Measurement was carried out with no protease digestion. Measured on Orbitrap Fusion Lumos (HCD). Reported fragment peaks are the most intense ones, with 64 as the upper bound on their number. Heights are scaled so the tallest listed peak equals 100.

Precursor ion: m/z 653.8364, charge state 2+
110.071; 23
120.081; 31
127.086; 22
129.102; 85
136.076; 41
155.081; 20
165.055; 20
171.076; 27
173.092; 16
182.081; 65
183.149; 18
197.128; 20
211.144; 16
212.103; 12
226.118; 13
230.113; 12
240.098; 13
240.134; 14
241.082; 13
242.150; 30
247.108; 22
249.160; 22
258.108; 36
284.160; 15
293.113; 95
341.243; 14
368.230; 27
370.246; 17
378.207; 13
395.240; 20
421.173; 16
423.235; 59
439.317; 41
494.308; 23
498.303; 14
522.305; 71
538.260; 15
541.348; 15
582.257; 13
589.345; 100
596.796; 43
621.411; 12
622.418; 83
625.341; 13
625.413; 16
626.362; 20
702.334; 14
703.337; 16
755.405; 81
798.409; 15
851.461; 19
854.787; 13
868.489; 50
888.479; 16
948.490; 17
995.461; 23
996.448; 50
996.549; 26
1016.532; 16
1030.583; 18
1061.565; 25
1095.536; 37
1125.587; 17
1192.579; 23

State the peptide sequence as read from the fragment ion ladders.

The precursor has m/z 653.8364 and charge 2+, which gives a neutral mass of 1305.658 Da.

Take a proton (1.007) as the start and read the b series from the N-terminus:
b(n) 370.246: +369.239 = a stretch that the mass alone does not identify
b(n) 498.303: +128.057 = Q
b(n) 626.362: +128.059 = Q
b(n) 755.405: +129.043 = E
b(n) 868.489: +113.084 = L/I
b(n) 996.549: +128.060 = Q
b(n) 1125.587: +129.038 = E
Whole peptide (MH+, less water) minus the last b ion: 163.07 = Y

Combined: [369.239 Da]QQELQEY. These steps give only the mass of each gap. Read L as L or I.

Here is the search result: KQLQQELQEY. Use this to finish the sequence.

369.239 = KQL (calculated 369.238)
The peptide's calculated mass is 1305.656 Da.

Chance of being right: 99%
Fragment assignments: 136.08 -> immonium Y, 182.08 -> y1, 240.13 -> b2-NH3, 293.11 -> y2-H2O, 370.25 -> b3, 378.21 -> b6++, 421.17 -> y3-H2O, 498.30 -> b4, 626.36 -> b5, 755.41 -> b6, 851.46 -> b7-NH3, 868.49 -> b7, 996.55 -> b8, 1125.59 -> b9